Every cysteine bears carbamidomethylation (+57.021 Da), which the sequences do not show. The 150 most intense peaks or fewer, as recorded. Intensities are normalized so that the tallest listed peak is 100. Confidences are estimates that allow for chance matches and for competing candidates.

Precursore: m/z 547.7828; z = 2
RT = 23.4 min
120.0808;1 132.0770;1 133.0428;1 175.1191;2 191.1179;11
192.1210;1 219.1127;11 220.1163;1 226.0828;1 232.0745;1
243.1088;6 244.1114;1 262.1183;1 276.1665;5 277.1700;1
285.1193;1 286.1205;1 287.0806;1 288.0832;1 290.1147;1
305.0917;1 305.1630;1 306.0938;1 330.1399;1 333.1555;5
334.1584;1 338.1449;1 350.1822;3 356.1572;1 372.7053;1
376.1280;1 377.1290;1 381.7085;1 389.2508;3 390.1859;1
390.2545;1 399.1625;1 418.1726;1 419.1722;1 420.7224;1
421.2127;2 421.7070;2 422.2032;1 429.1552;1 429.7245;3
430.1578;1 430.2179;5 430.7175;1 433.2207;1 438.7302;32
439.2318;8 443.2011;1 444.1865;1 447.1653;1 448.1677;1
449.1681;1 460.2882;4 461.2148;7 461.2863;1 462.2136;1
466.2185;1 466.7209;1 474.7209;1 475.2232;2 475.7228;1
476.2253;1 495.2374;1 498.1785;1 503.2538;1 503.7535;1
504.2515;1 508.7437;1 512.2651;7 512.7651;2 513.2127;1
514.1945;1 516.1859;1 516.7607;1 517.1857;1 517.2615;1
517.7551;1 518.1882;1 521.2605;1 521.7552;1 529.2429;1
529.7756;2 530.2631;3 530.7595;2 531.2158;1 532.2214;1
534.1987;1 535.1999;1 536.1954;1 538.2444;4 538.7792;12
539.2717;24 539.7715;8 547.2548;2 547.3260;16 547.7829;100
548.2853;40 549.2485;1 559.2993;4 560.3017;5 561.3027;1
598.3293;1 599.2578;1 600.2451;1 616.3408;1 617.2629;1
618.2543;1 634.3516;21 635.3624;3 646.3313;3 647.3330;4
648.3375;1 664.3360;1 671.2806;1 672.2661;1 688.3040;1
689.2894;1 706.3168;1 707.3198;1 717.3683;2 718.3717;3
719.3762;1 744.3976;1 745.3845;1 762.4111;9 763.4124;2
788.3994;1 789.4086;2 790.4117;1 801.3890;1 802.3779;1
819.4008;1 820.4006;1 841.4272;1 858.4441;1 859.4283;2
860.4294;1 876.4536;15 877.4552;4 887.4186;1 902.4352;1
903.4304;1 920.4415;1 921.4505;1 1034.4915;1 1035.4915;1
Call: AFNQSSALTR (prob. 99%)
Mods: none | Theoretical neutral mass: 1093.5516 Da | Precursor mass error: -0.5 ppm | Bonds covered: 8 of 9 | Order not fixed by the main ion series: none
Matched peaks:
imm F: 120.0808
y1: 175.1191
a2: 191.1179
a2 M+1: 192.1210
b2: 219.1127
b2 M+1: 220.1163
int NQ: 243.1088
int NQ M+1: 244.1114
int FN: 262.1183
y2: 276.1665
y2 M+1: 277.1700
a3: 305.1630
int NQS: 330.1399
b3: 333.1555
b3 M+1: 334.1584
y7-H2O 2+: 372.7053
y7 2+: 381.7085
y3: 389.2508
y3 M+1: 390.2545
y8-H2O 2+: 429.7245
y8-NH3 2+: 430.2179
y8-NH3 2+ M+1: 430.7175
a4: 433.2207
y8 2+: 438.7302
y8 2+ M+1: 439.2318
b4-H2O: 443.2011
b4-NH3: 444.1865
y4: 460.2882
b4: 461.2148
b4 M+1: 462.2136
y9-NH3 2+: 503.7535
y9-NH3 2+ M+1: 504.2515
y9 2+: 512.2651
y9 2+ M+1: 512.7651
b5-NH3: 531.2158
b5-NH3 M+1: 532.2214
parent-H2O 2+: 538.7792
parent-NH3 2+: 539.2717
parent-NH3 2+ M+1: 539.7715
parent 2+: 547.7829
parent 2+ M+1: 548.2853
y6-H2O: 616.3408
b6-H2O: 617.2629
b6-NH3: 618.2543
y6: 634.3516
b7-H2O: 688.3040
b7-NH3: 689.2894
b7: 706.3168
b7 M+1: 707.3198
y7-H2O: 744.3976
y7-NH3: 745.3845
y7: 762.4111
y7 M+1: 763.4124
b8-H2O: 801.3890
b8-NH3: 802.3779
b8: 819.4008
b8 M+1: 820.4006
y8-H2O: 858.4441
y8-NH3: 859.4283
y8-NH3 M+1: 860.4294
y8: 876.4536
y8 M+1: 877.4552
b9-H2O: 902.4352
b9-H2O M+1: 903.4304
b9: 920.4415
b9 M+1: 921.4505

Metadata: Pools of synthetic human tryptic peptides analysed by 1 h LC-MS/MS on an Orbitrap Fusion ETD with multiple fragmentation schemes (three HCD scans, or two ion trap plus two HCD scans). Sample details: run type: standard. Dissociation method: HCD. The sample consists of synthetic peptides.